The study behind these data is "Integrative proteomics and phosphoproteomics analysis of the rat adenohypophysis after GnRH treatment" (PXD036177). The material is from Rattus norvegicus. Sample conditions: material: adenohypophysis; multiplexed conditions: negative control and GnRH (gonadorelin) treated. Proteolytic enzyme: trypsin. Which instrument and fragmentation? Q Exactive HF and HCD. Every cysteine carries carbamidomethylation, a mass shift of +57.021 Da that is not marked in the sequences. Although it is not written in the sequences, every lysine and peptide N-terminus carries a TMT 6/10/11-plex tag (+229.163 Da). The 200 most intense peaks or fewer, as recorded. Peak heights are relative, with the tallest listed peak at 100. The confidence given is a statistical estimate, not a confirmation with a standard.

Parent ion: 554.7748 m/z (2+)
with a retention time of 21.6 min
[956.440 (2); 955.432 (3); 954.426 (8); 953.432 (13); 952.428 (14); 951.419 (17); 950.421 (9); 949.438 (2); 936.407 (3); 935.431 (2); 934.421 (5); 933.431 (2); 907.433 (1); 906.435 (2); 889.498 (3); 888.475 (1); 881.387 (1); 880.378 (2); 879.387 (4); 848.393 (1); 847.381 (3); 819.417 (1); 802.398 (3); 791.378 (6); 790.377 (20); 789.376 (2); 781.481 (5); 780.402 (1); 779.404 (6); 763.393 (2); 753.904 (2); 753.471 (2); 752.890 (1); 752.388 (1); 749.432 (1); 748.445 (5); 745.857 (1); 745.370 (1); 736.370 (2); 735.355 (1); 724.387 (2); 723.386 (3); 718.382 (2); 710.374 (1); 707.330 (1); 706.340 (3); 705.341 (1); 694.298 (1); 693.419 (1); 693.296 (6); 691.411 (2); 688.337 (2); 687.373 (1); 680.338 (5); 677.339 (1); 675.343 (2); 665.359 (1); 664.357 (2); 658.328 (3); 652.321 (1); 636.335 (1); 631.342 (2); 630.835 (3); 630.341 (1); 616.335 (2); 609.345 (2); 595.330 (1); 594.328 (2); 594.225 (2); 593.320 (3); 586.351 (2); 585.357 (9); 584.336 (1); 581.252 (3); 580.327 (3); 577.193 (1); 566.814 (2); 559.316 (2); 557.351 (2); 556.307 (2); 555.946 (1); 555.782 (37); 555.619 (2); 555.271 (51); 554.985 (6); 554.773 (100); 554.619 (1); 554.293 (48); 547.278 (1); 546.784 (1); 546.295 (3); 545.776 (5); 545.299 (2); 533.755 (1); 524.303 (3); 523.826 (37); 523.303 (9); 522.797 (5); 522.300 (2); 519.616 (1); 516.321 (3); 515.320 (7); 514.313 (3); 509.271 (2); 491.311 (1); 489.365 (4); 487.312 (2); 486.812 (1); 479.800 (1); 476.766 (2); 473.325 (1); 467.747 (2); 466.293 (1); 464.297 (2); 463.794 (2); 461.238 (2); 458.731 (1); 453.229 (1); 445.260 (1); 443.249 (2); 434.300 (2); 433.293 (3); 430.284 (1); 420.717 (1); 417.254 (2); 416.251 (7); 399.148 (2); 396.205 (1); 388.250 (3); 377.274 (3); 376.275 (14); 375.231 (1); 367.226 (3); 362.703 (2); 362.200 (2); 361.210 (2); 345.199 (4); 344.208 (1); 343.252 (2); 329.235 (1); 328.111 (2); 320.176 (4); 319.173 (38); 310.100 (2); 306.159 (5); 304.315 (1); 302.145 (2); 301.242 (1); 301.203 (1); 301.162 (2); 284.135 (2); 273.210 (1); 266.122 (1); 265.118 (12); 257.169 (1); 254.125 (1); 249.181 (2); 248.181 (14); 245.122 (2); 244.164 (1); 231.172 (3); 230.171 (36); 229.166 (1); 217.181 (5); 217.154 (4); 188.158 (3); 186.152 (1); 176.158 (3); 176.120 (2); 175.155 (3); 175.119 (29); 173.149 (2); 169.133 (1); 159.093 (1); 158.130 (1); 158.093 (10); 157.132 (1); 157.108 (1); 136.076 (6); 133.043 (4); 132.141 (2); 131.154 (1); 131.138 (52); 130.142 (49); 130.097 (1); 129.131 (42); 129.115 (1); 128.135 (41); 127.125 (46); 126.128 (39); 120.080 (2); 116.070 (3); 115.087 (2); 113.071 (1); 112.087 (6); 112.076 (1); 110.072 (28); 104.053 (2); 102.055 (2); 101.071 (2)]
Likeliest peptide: WVCDGSR
Assignment confidence: 0.98
PTMs: only the fixed ones; Molecular formula: C44[13C]4H74N13[15N]O14S; Intensity explained: 53%; Cleavages seen: 6 of 6; Species: Rattus norvegicus; Precursor neutral mass: 1107.535 Da; Order not fixed by the main ion series: none
Assignments:
parent 2+: 554.773
tag reporter: 131.138
parent 2+ isotope: 555.271
tag reporter: 130.142
tag reporter: 127.125
tag reporter: 129.131
tag reporter: 128.135
tag reporter: 126.128
y3: 319.173
tag ion: 230.171
y1: 175.119
b4: 790.377
y1-NH3: 158.093
b2: 515.320
b1: 416.251
b4 isotope: 791.378
immonium R-NH3: 112.087
y6: 693.296
b6: 934.421
parent-H2O 2+: 545.776
immonium C(cam): 133.043
y3 isotope: 320.176
tag ion isotope: 231.172
b5: 847.381
a1: 388.250
b2 isotope: 516.321
b6 isotope: 935.431
y5: 594.225
y2-NH3: 245.122
y3-NH3: 302.145
b3: 675.343
tag reporter isotope: 132.141
y3-H2O: 301.162
a6: 906.435
b1 isotope: 417.254
y6 isotope: 694.298
immonium W: 159.093
a6 isotope: 907.433
y5-NH3: 577.193
immonium R: 129.115
y1-H2O: 157.108